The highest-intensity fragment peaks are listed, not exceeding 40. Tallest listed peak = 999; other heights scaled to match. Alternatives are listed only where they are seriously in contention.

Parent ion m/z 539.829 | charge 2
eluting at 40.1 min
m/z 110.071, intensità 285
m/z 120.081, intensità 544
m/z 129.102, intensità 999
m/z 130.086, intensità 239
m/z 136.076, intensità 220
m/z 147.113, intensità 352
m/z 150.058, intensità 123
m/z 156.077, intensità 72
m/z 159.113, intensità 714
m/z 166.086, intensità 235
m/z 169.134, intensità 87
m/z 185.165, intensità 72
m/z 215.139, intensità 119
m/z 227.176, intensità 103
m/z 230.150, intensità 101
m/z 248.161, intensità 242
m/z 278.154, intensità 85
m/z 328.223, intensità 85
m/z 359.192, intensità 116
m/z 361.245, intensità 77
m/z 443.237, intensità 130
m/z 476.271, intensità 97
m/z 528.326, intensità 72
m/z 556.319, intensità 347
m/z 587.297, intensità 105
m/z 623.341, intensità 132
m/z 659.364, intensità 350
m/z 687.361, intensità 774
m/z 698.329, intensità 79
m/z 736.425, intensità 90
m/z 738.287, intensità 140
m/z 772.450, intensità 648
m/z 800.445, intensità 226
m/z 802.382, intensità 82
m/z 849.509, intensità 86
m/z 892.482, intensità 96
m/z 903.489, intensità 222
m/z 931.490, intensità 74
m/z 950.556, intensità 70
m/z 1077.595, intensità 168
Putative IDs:
* KTIIFVETK [confident]
Mods: none
Calculated mass: 1077.6434 Da
Explained intensity: 36%
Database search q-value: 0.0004
Organism: Homo sapiens
Observed mass: 1077.643 Da
Residues the ladder does not order: V6-E7
Ion assignments:
* 120.08 = imm(F)
* 129.10 = y1-H2O
* 130.09 = y1-NH3
* 147.11 = y1
* 230.15 = b2
* 248.16 = y2
* 328.22 = int TII
* 359.19 = y3-H2O
* 476.27 = y4
* 623.34 = y5
* 736.43 = y6
* 849.51 = y7
* 950.56 = y8

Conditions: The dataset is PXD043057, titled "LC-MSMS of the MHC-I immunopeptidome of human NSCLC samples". The sample was obtained from Homo sapiens. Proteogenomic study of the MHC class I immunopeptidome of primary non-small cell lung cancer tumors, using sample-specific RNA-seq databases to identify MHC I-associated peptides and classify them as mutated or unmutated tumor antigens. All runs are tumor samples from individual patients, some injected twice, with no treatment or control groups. Conditions of this sample: material: lung tumor tissue; clinical group: non-small cell lung carcinoma; extract: MHC class I immunoprecipitation (W6/32), eluted peptides. The peptides were measured without protease digestion. Data acquired on orbitrap.